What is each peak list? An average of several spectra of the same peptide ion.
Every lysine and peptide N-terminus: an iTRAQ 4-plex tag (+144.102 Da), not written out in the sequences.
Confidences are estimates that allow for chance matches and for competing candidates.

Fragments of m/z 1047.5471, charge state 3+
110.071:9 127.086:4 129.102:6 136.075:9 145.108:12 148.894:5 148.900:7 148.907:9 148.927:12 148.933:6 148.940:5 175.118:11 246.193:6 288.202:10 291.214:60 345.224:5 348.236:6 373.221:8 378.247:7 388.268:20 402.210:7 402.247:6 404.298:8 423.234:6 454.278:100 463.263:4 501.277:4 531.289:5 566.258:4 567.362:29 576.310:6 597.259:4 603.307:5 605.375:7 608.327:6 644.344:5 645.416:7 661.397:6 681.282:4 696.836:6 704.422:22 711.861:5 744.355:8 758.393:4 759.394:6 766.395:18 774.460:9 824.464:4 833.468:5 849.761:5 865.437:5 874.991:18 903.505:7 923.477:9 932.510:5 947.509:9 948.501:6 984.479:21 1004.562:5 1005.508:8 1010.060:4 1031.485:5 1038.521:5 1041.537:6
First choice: IDKEENMEDTSKDIINEHIYK (prob. 0.99)
Formula: C125[13C]12H222N32[15N]4O45S
Calculated monoisotopic mass: 3139.6195 Da
Explained intensity: 59%
Bond coverage: 14 of 20
Ions assigned:
immonium H: 110.071
immonium Y: 136.075
tag ion: 145.108
y1: 291.214
a2: 345.224
b2: 373.221
int. KE: 402.247
y2: 454.278
int. KEE: 531.289
y3: 567.362
int. DTSK: 576.310
b3: 645.416
b9²⁺: 696.836
y4: 704.422
b4: 774.460
y11²⁺: 824.464
y5: 833.468
y12²⁺: 874.991
b5: 903.505
y19³⁺: 923.477
y13²⁺: 932.510
y6: 947.509
y6+i: 948.501
b13²⁺: 984.479
parent-H2O³⁺: 1041.537

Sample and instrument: organism=Plasmodium falciparum. These are HCD spectra.